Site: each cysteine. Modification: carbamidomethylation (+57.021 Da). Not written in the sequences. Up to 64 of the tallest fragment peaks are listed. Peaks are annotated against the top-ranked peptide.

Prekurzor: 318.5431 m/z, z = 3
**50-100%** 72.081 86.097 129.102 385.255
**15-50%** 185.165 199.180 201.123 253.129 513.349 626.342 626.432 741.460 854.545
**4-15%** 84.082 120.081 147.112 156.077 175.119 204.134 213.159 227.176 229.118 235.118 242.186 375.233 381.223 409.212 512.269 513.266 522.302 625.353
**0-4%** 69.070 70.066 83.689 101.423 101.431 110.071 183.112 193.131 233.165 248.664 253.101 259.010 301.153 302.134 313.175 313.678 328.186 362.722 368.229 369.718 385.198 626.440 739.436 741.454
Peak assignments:
ion	m/z
P immonium	70.066
V immonium	72.081
K-17 immonium	84.082
L/I immonium	86.097
y1	175.119
a2	185.165
y3^2	193.131
internal LD-28	201.123
b2	213.159
internal LD	229.118
internal IK	242.186
y4-17^2	248.664
b3	328.186
y6-17^2	362.722
y3-17	368.229
y3	385.255
y4	513.349
y5	626.432
y6	741.460
y7	854.545
Putative peptide: VLDIKPLR [0.99]
Chemical formula: C44H80N12O11; Theoretical neutral mass: 952.6070 Da; Precursor error: +0.5 ppm; Matched intensity: 64%

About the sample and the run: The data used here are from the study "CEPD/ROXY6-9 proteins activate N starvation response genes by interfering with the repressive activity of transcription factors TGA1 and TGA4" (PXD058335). Derived from Arabidopsis thaliana. Digestion was done with trypsin. The measurements were made on Q Exactive HF. Where isotope peaks gave a fragment's charge, it was converted to its singly charged m/z.